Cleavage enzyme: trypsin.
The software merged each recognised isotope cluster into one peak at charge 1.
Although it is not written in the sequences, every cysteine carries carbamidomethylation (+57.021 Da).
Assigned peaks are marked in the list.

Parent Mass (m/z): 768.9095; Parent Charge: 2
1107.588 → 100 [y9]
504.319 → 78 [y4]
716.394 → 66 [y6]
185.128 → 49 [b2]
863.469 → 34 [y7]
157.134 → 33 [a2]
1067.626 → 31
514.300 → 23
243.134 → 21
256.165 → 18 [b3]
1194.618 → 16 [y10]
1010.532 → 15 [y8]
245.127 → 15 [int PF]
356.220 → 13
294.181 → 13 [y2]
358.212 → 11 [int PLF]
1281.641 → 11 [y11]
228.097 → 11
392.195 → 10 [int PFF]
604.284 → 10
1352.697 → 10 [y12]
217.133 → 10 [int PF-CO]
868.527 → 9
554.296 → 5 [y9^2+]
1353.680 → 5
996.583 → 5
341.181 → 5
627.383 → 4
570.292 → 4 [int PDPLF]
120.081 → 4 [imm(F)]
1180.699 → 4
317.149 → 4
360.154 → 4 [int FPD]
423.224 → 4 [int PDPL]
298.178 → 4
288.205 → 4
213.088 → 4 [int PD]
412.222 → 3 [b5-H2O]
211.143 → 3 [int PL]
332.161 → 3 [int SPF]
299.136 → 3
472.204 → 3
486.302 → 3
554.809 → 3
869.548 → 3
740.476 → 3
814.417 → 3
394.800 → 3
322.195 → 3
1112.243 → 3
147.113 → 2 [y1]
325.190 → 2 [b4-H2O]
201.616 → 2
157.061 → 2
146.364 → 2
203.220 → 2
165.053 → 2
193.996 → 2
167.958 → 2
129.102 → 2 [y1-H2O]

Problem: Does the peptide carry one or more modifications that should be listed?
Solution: No, none.

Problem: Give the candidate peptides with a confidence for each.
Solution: ALASSPFFPDPLFK
Match confidence: 0.99

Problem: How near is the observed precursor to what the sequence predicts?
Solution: The expected m/z is 768.9085, making the error +1.3 ppm.

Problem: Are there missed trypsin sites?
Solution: There are none.

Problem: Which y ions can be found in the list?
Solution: y1, y2, y4, y6, y7, y8, y9, y10, y11 and y12.

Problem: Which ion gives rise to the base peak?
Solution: The ion observed at m/z 1107.588 is y9. It represents the last 9 residues (PFFPDPLFK), charge 1+.